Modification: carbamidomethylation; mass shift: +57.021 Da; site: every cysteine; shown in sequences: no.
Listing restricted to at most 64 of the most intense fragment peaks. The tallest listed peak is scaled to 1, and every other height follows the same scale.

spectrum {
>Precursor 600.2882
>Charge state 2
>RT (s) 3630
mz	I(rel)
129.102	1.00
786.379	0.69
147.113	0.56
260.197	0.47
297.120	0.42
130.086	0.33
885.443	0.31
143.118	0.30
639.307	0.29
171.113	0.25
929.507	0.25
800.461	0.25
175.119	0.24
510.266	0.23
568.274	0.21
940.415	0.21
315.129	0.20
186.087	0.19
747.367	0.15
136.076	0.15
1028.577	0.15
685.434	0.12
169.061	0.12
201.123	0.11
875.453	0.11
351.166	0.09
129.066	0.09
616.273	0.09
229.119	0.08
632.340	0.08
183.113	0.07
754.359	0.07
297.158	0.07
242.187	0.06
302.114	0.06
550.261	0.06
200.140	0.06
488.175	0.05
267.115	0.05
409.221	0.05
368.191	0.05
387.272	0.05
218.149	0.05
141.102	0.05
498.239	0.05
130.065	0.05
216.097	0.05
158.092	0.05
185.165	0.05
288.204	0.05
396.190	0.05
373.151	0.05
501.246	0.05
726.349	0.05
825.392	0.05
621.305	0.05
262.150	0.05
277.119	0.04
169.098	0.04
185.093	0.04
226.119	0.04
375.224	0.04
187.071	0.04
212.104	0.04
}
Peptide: EGQVFETFSR
Est. probability: 99%
Other possibilities: none
Modifications: none; Formula: C53H78N14O18; Calculated mass: 1198.5619 Da; Precursor mass error: -0.0 ppm; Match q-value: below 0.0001; Protein: FAS1-like dehydratase domain-containing protein (Rmet_4072, Q1LFY6); Observed mass: 1198.562 Da
Peak assignments: y1 at 175.119; y2 at 262.150; y3 at 409.221; y4 at 510.266; y5 at 639.307; y6 at 786.379; y7 at 885.443; b2 at 187.071; b3 at 315.129; y1-NH3 at 158.092; y5-H2O at 621.305; b2-H2O at 169.061; b3-H2O at 297.120; b4-H2O at 396.190

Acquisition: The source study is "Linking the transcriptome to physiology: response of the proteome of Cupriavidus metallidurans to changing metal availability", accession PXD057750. The sample derives from Cupriavidus metallidurans CH34. Recorded for this sample: medium: Tris-buffered mineral salt medium with sodium gluconate. Proteins were digested with trypsin. The measurements used Orbitrap Exploris 480 as the mass spectrometer and HCD for fragmentation.